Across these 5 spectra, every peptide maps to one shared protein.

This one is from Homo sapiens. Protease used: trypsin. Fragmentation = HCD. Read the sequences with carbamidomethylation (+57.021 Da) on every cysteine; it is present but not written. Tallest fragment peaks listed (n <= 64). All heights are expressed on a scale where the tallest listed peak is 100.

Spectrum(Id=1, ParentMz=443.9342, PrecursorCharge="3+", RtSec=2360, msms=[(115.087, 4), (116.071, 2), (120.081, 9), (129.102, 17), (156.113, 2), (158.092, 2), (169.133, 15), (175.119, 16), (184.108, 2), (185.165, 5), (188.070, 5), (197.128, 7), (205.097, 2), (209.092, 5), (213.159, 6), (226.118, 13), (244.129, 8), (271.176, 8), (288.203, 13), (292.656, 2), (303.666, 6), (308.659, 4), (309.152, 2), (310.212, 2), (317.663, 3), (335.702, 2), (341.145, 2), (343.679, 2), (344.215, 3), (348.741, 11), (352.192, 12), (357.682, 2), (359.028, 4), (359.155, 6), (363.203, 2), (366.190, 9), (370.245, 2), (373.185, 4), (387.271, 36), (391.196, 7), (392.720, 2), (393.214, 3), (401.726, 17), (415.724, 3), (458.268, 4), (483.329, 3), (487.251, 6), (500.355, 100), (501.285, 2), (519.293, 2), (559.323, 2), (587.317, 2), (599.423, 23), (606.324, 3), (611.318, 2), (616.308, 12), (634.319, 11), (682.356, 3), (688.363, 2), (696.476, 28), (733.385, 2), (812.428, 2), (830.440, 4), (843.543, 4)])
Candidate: DKDKFPVLVLR
Est. probability: 99%
Also possible: none found
Peak assignments: 120.081 F immonium | 158.092 y1-NH3+ | 169.133 int. PV-CO | 175.119 y1+ | 185.165 int. VL-CO | 197.128 int. PV | 213.159 int. VL | 226.118 b2-H2O+ | 244.129 b2+ | 271.176 y2-NH3+ | 288.203 y2+ | 308.659 b5-H2O++ | 309.152 b5-NH3++ | 310.212 int. PVL | 317.663 b5++ | 341.145 b3-H2O+ | 348.741 y6++ | 359.155 b3+ | 366.190 b6++ | 370.245 y3-NH3+ | 387.271 y3+ | 391.196 int. DKF | 415.724 b7++ | 483.329 y4-NH3+ | 487.251 b4+ | 500.355 y4+ | 519.293 int. KDKF | 599.423 y5+ | 606.324 a5+ | 616.308 b5-H2O+ | 634.319 b5+ | 696.476 y6+ | 812.428 b7-H2O+ | 830.440 b7+ | 843.543 y7+

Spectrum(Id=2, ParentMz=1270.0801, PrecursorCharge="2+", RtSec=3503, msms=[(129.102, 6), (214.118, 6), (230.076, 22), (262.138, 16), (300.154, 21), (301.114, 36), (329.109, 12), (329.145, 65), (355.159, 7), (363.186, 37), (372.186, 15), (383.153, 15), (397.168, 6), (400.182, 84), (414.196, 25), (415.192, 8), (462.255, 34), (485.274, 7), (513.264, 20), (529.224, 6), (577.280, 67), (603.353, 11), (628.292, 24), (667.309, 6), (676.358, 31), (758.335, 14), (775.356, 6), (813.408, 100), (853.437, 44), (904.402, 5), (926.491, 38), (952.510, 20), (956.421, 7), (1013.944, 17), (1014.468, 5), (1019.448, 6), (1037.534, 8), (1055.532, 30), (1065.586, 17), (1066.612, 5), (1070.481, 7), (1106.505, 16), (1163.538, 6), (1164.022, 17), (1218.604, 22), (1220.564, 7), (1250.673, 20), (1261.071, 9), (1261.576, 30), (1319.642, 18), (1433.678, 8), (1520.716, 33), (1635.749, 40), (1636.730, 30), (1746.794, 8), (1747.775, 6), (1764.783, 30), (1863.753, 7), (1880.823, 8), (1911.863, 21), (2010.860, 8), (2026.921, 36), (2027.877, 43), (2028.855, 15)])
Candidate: VNDAIDFEDSNTYEIHVDVTDK
Est. probability: 99%
Also possible: none found
Peak assignments: 129.102 y1-H2O+ | 214.118 b2+ | 230.076 int. ND | 262.138 y2+ | 300.154 int. DAI | 301.114 int. NDA | 329.145 b3+ | 363.186 y3+ | 372.186 a4+ | 383.153 b4-NH3+ | 400.182 b4+ | 414.196 int. NDAI | 462.255 y4+ | 485.274 a5+ | 513.264 b5+ | 577.280 y5+ | 628.292 b6+ | 758.335 b7-NH3+ | 775.356 b7+ | 813.408 y7+ | 904.402 b8+ | 926.491 y8+ | 956.421 y16++ | 1013.944 y17++ | 1055.532 y9+ | 1070.481 y18++ | 1218.604 y10+ | 1261.071 parent-H2O++ | 1319.642 y11+ | 1433.678 y12+ | 1520.716 y13+ | 1635.749 y14+ | 1747.775 y15-NH3+ | 1764.783 y15+ | 1911.863 y16+

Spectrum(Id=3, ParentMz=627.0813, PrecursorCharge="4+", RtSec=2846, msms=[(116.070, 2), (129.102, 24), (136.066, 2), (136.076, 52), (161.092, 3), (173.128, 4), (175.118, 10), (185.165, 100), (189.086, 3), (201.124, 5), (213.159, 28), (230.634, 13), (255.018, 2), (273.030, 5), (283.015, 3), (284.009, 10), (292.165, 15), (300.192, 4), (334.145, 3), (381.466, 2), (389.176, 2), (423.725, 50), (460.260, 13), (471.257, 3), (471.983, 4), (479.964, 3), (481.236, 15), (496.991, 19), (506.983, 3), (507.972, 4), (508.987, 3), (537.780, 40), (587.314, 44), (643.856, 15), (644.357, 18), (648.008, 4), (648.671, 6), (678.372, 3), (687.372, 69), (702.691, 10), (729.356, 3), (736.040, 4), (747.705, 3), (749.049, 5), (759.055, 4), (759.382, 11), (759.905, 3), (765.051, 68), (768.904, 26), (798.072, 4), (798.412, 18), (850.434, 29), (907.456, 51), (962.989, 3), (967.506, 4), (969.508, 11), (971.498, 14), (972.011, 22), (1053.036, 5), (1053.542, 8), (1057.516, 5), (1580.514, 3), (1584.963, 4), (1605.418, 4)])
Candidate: LVSTYKNYYSLVLDSALDRER
Est. probability: 99%
Also possible: none found
Peak assignments: 136.076 Y immonium | 161.092 int. ST-CO | 173.128 int. SL-CO | 175.118 y1+ | 185.165 a2+ | 189.086 int. ST | 201.124 int. SL | 213.159 b2+ | 230.634 y3++ | 292.165 int. YK | 300.192 b3+ | 423.725 y7++ | 460.260 y3+ | 481.236 y8++ | 537.780 y9++ | 587.314 y10++ | 643.856 y11++ | 644.357 y11++ iso1 | 648.008 y16+++ | 678.372 y12-H2O++ | 687.372 y12++ | 736.040 y18+++ | 759.905 y13-H2O++ | 765.051 y19+++ | 768.904 y13++ | 798.072 y20+++ | 850.434 y14++ | 907.456 y15++ | 962.989 y16-NH3++ | 969.508 b8+ | 971.498 y16++ | 1053.036 y17++ | 1053.542 y17++ iso1 | 1057.516 y9-NH3+

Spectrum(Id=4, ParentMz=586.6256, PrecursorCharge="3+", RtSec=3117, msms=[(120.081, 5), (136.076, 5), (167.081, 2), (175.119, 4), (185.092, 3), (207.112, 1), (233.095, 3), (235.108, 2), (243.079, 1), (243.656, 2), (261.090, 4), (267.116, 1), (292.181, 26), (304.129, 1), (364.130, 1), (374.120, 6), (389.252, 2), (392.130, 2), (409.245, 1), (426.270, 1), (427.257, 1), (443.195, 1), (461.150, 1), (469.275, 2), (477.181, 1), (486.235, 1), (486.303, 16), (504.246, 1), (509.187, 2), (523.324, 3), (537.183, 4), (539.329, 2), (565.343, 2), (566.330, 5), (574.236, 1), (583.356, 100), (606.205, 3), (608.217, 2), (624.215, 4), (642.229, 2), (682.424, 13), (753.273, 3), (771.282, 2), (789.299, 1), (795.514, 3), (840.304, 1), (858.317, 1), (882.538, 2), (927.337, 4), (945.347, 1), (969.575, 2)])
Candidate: EMMYSFSSLVPPTIR
Est. probability: 99%
Also possible: none found
Peak assignments: 120.081 F immonium | 136.076 Y immonium | 175.119 y1+ | 207.112 int. SF-CO | 233.095 a2+ | 235.108 int. SF | 243.079 b2-H2O+ | 243.656 y4++ | 261.090 b2+ | 292.181 y5++ | 374.120 b3-H2O+ | 389.252 y3+ | 392.130 b3+ | 409.245 int. PPTI | 469.275 y4-NH3+ | 486.303 y4+ | 537.183 b4-H2O+ | 565.343 y5-H2O+ | 566.330 y5-NH3+ | 583.356 y5+ | 624.215 b5-H2O+ | 642.229 b5+ | 682.424 y6+ | 771.282 b6-H2O+ | 789.299 b6+ | 795.514 y7+ | 858.317 b7-H2O+ | 882.538 y8+ | 945.347 b8-H2O+ | 969.575 y9+

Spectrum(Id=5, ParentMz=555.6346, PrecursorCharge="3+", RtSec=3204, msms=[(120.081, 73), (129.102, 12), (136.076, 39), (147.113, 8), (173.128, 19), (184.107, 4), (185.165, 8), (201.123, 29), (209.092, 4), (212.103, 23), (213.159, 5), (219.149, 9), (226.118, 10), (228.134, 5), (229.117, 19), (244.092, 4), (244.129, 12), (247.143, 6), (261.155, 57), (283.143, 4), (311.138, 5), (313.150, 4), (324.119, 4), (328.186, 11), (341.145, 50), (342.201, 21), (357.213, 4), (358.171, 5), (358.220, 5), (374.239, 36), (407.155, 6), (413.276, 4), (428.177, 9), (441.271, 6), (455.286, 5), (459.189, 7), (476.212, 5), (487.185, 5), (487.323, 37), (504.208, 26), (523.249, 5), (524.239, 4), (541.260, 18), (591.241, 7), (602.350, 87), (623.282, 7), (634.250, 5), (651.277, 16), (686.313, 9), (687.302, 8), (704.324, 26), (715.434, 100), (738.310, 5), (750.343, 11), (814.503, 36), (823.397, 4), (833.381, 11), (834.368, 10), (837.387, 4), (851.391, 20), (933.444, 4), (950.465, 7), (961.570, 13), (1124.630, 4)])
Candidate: LSPNEYFVLDIINK
Est. probability: 99%
Also possible: none found
Peak assignments: 120.081 F immonium | 129.102 y1-H2O+ | 136.076 Y immonium | 147.113 y1+ | 173.128 a2+ | 184.107 int. PN-CO | 185.165 int. VL-CO | 201.123 b2+ | 212.103 int. PN | 213.159 int. VL | 219.149 int. FV-CO | 228.134 int. IN | 229.117 int. LD | 244.092 int. NE | 244.129 y2-NH3+ | 247.143 int. FV | 261.155 y2+ | 283.143 int. YF-CO | 311.138 int. YF | 328.186 int. VLD | 341.145 int. PNE | 342.201 int. LDI | 357.213 y3-NH3+ | 358.220 y6++ | 374.239 y3+ | 407.155 int. NEY | 428.177 int. SPNE | 441.271 int. VLDI | 455.286 int. LDII | 487.323 y4+ | 504.208 int. PNEY | 523.249 b5-H2O+ | 524.239 b5-NH3+ | 541.260 b5+ | 602.350 y5+ | 651.277 int. PNEYF | 686.313 b6-H2O+ | 687.302 b6-NH3+ | 704.324 b6+ | 715.434 y6+ | 750.343 int. PNEYFV | 814.503 y7+ | 823.397 a7+ | 833.381 b7-H2O+ | 834.368 b7-NH3+ | 851.391 b7+ | 950.465 b8+ | 961.570 y8+ | 1124.630 y9+

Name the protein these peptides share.
Protocadherin alpha-10 (PCDHA10, Q9Y5I2).

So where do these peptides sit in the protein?
LSPNEYFVLDIINK (171-184), DKDKFPVLVLR (186-196), EMMYSFSSLVPPTIR (275-289), VNDAIDFEDSNTYEIHVDVTDK (303-324), LVSTYKNYYSLVLDSALDRER (396-416).

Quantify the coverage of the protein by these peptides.
83 of its 948 residues (9%).